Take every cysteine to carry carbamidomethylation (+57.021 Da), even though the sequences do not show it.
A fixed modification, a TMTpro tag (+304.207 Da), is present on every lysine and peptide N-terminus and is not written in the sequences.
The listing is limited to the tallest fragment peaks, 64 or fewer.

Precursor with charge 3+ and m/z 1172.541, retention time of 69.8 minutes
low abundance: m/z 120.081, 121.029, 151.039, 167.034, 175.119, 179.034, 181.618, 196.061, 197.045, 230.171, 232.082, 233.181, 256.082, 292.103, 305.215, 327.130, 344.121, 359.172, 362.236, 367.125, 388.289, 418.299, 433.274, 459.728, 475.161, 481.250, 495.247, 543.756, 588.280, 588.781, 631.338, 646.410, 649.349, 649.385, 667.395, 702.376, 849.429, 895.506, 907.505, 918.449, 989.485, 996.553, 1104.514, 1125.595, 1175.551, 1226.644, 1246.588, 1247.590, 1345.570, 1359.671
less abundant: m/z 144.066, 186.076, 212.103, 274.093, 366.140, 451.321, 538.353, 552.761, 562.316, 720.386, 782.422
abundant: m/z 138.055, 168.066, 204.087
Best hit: GAESAES[Phospho]ADAAIMNNDPNFTETIDESK
How sure: 99%
PTMs: phosphorylation on S7; Explained intensity: 33%; Bonds covered: 14 of 26; From protein: Contactin-associated protein-like 2 (Cntnap2, Q9CPW0); Location: 1301-1327; Stretches of unproven order: S7-F19
Peak labels:
y(1)	451.321
y(2)	538.353
y(3)	667.395
y(4)	782.422
y(5)	895.506
y(6)	996.553
y(7)	1125.595
y(8)	1226.644
b(1)	362.236
b(2)	433.274
b(3)	562.316
b(4)	649.349
b(5)	720.386
b(6)	849.429
y(3)-H2O	649.385
b(4)-H2O	631.338
b(5)-H2O	702.376
b(7)-H3PO4	918.449
b(8)-H3PO4	989.485
b(9)-H3PO4	1104.514
b(10)-H3PO4	1175.551
b(11)-H3PO4	1246.588
b(12)-H3PO4	1359.671
internal NDP	327.130
internal NND	344.121
internal IMN	359.172
internal MNND	475.161
imm(F)	120.081
cleaved tag	305.215
b(11)-H3PO4 13C	1247.590

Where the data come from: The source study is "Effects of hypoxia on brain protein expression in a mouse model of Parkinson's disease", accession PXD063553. The material is from Mus musculus. Sample details: strain: C57BL/6J; material: substantia nigra; extract: phosphopeptide enrichment (Fe-NTA); method: TMTpro multiplex, Orbitrap LC-MS/MS; mixed conditions: alpha-synuclein monomer or preformed fibril injection, normoxia (21% oxygen) or hypoxia (11% oxygen). Proteins were proteolysed with trypsin. Peptides were fragmented with HCD.